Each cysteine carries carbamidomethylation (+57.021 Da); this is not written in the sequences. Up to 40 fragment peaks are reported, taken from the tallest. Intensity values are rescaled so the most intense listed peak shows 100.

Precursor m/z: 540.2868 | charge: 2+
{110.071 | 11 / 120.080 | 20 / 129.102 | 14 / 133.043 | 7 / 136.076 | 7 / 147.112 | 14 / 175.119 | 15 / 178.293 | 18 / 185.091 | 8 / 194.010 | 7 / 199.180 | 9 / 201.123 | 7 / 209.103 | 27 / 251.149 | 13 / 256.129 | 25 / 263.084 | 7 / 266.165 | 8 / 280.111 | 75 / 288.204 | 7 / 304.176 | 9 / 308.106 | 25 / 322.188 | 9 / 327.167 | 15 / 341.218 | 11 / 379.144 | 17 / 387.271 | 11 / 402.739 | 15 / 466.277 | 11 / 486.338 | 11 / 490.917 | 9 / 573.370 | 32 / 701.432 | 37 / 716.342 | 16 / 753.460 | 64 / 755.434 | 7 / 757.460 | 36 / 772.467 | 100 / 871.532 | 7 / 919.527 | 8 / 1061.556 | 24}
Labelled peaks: 175.119: y1 +R | 288.204: y2 +L | 387.271: y3 +V | 486.338: y4 +V | 573.370: y5 +S | 701.432: y6 +Q | 772.467: y7 +A | 919.527: y8 +F | 308.106: b2 +CF | 379.144: b3 +A | 755.434: y7-NH3 | 133.043: a1 | 280.111: a2 | 120.080: immonium F
Candidate: CFAQSVVLR
Confidence: 99%
Mods: only the fixed ones
Calculated monoisotopic mass: 1078.5593 Da
Precursor error: -0.3 ppm
Share of listed intensity explained: 48%
Cleavages seen: 8 of 8
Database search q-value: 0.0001
From protein: Protein misato homolog 1 (Msto1, Q2YDW2)
Residues: 397-405
Species: Mus musculus

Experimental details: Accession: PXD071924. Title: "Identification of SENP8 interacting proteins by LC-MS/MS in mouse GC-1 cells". Taxon: Mus musculus. Experimental condition: strain: GC-1 spermatogonial cell line; material: cell lysate; extract: anti-Flag immunoprecipitation, in-gel digest. Proteolysis was carried out with trypsin. Mass spectrometer used: Orbitrap Fusion Lumos. Where isotope peaks gave a fragment's charge, it was converted to its singly charged m/z.